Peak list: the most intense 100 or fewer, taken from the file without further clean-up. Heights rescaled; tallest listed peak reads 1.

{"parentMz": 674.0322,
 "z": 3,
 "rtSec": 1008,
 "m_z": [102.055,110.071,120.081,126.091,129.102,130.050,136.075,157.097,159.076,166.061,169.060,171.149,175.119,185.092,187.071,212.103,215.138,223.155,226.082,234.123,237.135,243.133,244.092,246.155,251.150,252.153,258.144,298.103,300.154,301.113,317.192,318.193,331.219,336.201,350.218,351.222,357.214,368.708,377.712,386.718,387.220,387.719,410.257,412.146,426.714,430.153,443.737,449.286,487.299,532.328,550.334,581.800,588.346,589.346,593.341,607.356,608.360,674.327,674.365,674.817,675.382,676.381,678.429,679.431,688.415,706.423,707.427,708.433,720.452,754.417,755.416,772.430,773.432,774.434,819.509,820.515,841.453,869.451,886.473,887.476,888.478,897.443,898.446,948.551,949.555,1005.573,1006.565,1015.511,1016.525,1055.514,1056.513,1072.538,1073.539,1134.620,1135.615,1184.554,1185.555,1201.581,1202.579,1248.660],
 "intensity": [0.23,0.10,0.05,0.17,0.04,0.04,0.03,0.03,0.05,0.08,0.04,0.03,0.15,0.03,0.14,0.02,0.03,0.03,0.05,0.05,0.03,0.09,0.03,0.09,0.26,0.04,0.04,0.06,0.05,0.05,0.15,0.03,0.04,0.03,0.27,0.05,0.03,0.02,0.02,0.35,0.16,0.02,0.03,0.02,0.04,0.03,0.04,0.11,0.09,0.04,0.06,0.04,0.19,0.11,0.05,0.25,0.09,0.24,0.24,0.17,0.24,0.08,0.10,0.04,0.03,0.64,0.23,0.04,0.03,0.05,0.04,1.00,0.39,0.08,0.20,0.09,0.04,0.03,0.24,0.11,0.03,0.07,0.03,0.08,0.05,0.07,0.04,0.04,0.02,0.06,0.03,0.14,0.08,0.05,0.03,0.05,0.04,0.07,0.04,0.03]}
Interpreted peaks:
175.12: y1 +R
246.16: y2 +A
317.19: y3 +A
487.30: y4 +K(+42.01)
588.35: y5 +T
772.43: y7 +PS
386.72: y7++
886.47: y8 +N
443.74: y8++
1015.51: y9 +E
1072.54: y10 +G
1201.58: y11 +E
251.15: b2 +IH
350.22: b3 +V
449.29: b4 +V
550.33: b5 +T
607.36: b6 +G
706.42: b7 +V
819.51: b8 +I
410.26: b8++
948.55: b9 +E
1005.57: b10 +G
1134.62: b11 +E
1248.66: b12 +N
754.42: y7-H2O
377.71: y7-H2O++
869.45: y8-NH3
1055.51: y10-NH3
1184.55: y11-NH3
532.33: b5-H2O
688.42: b7-H2O
223.16: a2
678.43: a7
129.10: internal GV-CO
157.10: internal GV
159.08: internal TG
169.06: internal EG-H2O
185.09: internal PS
187.07: internal EG
212.10: internal NP
215.14: internal IE-CO
226.08: internal EN-H2O
237.14: internal HV
243.13: internal IE
244.09: internal EN
258.14: internal VTG
300.15: internal IEG
301.11: internal GEN
336.20: internal HVV
357.21: internal VVTG
430.15: internal EGEN
102.06: immonium E
110.07: immonium H
126.09: immonium K(ac)-NH3
252.15: b2 isotope
318.19: y3 isotope
351.22: b3 isotope
387.22: y7++ isotope
387.72: y7++ 2nd isotope
589.35: y5 isotope
608.36: b6 isotope
679.43: a7 isotope
707.43: b7 isotope
708.43: b7 2nd isotope
755.42: y7-H2O isotope
773.43: y7 isotope
774.43: y7 2nd isotope
820.52: b8 isotope
887.48: y8 isotope
888.48: y8 2nd isotope
949.56: b9 isotope
1056.51: y10-NH3 isotope
1073.54: y10 isotope
1135.62: b11 isotope
1185.56: y11-NH3 isotope
1202.58: y11 isotope
Interpretation: IHVVTGVIEGENPSTK(+42.01)AAR
Confidence: 99%
Next best: -
Modifications: acetylation on K16 | Monoisotopic mass: 2019.0749 Da | Mass error: -0.1 ppm | Explained intensity: 82% | Bond coverage: 16 of 18 | Residues the ladder does not order: I1-H2, P13-S14

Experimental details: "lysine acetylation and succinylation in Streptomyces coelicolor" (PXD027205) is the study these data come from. The sample was taken from Streptomyces coelicolor. The sample: strain: M145; material: mycelium cells; medium: TSB with 50 mM glucose; time: log phase, 2 days. enzyme=trypsin. Instrument and fragmentation method: Q Exactive HF-X, HCD.